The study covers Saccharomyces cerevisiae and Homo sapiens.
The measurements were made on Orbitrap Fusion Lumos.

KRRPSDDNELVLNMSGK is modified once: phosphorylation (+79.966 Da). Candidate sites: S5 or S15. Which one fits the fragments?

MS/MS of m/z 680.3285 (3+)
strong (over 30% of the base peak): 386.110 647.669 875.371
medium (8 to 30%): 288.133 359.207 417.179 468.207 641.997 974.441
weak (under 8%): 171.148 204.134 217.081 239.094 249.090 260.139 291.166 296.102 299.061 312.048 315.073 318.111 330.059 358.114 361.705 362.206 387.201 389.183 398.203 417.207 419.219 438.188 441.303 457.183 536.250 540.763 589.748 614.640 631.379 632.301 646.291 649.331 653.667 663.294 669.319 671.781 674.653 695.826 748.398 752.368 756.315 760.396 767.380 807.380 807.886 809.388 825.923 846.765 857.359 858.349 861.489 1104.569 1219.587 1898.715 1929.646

y3 at 291.166, b7++ at 468.207 and y10 at 1104.569 will fit S5 but will not fit S15. It is on S5, making the peptide KRRPS[Phospho]DDNELVLNMSGK.

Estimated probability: 0.99
Marked peaks: [(204.134, "y2"), (291.166, "y3"), (361.705, "b6-H3PO4++"), (419.219, "b7-H3PO4++"), (441.303, "b3"), (468.207, "b7++"), (536.250, "y5"), (540.763, "b9-H3PO4++"), (589.748, "b9++"), (632.301, "y6-NH3"), (646.291, "b10++"), (647.669, "prec-H3PO4+++"), (649.331, "y6"), (674.653, "prec-NH3+++"), (695.826, "b11++"), (748.398, "y7"), (752.368, "b12++"), (760.396, "b13-H3PO4++"), (809.388, "b13++"), (825.923, "b14-H3PO4++"), (861.489, "y8"), (1104.569, "y10"), (1219.587, "y11")]